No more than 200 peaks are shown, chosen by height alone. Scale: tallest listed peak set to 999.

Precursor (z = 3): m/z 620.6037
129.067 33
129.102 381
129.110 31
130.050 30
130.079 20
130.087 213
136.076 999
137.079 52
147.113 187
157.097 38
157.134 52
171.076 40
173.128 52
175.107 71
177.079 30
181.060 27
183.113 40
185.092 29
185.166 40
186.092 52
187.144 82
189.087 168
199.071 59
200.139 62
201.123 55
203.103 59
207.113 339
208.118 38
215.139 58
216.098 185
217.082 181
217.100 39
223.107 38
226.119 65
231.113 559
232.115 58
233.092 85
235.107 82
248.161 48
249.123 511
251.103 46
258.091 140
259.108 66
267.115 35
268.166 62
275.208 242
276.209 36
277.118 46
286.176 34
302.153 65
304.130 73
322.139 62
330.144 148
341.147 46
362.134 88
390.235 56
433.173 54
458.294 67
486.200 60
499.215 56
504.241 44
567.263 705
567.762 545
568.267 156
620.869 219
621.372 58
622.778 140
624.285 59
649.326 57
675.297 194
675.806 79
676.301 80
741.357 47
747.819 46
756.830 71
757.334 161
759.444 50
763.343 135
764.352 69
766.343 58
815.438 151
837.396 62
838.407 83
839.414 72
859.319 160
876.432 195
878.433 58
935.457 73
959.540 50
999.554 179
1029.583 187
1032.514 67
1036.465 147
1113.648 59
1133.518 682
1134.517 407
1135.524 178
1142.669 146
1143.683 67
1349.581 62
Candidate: EFAYSEPC[+57.0215]LDEEDKK
Probability: 99%
Elemental formula: C80H118N18O31S | Precursor error: -2.1 ppm | Explained intensity: 63% | Bonds covered: 10 of 14 | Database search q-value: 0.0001 | Observed mass: 1858.789 Da | Residues whose order the peaks leave open: E1-F2, S5-E6, D10-E12
Fragment annotation: 136.08 (Y immonium); 567.26 (y9++); 1133.52 (y9+); 567.76 (y9++ isotope); 249.12 (a2+); 1134.52 (y9+ isotope); 129.10 (y1-H2O+); 207.11 (internal-AY-CO); 275.21 (y2+); 130.09 (y1-NH3+); 876.43 (y7+); 675.30 (y11++); 147.11 (y1+); 217.08 (internal-SE); 1135.52 (y9+ 2nd isotope); 189.09 (internal-SE-CO); 568.27 (y9++ 2nd isotope); 330.14 (b3-H2O+); 1036.47 (y8+); 622.78 (y10-H2O++); 258.09 (internal-PC[+57.0215]); 763.34 (y6+); 233.09 (internal-YS-H2O); 235.11 (internal-AY); 304.13 (internal-AYS-H2O); 756.83 (y12++); 764.35 (y6+ isotope); 259.11 (b2-H2O+); 1349.58 (y11+); 322.14 (internal-AYS); 486.20 (internal-PC[+57.0215]LD); 199.07 (internal-SE-H2O); 390.24 (y3+); 137.08 (Y immonium isotope); 277.12 (b2+); 251.10 (internal-YS); 747.82 (y12-H2O++); 208.12 (internal-AY-CO isotope); 223.11 (internal-YS-CO); 276.21 (y2+ isotope)

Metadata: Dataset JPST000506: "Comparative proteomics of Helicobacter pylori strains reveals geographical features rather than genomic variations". Recorded for this sample: organism: Helicobacter pylori. Proteins were digested with trypsin.